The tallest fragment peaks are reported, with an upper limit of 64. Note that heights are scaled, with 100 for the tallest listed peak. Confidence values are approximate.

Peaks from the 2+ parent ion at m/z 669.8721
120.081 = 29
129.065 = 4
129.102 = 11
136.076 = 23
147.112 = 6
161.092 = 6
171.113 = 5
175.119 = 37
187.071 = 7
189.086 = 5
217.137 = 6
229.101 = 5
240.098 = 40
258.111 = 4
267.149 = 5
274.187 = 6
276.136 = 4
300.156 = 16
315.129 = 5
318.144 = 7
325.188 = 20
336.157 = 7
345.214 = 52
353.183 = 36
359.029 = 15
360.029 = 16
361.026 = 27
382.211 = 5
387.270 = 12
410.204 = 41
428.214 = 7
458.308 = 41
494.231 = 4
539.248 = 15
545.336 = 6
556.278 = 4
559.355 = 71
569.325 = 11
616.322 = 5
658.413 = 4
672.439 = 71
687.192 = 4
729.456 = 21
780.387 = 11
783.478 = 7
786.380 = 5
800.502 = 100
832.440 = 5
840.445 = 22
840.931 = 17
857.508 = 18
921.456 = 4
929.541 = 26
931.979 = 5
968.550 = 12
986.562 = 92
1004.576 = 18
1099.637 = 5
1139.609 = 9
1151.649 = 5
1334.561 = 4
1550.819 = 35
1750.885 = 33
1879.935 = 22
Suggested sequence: (pyro)-QQLGEQLTALVR, probability 0.99
Calculated monoisotopic mass: 1337.7303 Da | Mass error: -0.5 ppm | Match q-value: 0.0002 | Protein match: CLIP-associating protein isoform X1 (LOC113500354, A0A7E5W8E6) | Position in protein: 26-37
Fragment ions: 171.113 (int(LG)) | 175.119 (y1) | 187.071 (int(GE)) | 240.098 (b2) | 274.187 (y2) | 300.156 (int(LGE)) | 315.129 (int(GEQ)) | 325.188 (a3) | 336.157 (b3-17) | 353.183 (b3) | 382.211 (a4) | 387.270 (y3) | 410.204 (b4) | 428.214 (int(QLGE)) | 458.308 (y4) | 539.248 (b5) | 559.355 (y5) | 672.439 (y6) | 780.387 (b7) | 783.478 (y7-17) | 800.502 (y7) | 929.541 (y8) | 968.550 (y9-18) | 986.562 (y9) | 1099.637 (y10)

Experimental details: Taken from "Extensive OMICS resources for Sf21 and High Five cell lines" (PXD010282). Species listed for the study: Spodoptera frugiperda and Trichoplusia ni. Sample conditions: strain: High Five; material: cells; extract: tryptic peptides, high pH reversed-phase prefractionated; method: MaxQuant Andromeda peak list, HCD FTMS. Proteins were cut into peptides with trypsin. These are deconvoluted peaks, so an ion of higher charge, the precursor included, can appear at its 1+ m/z.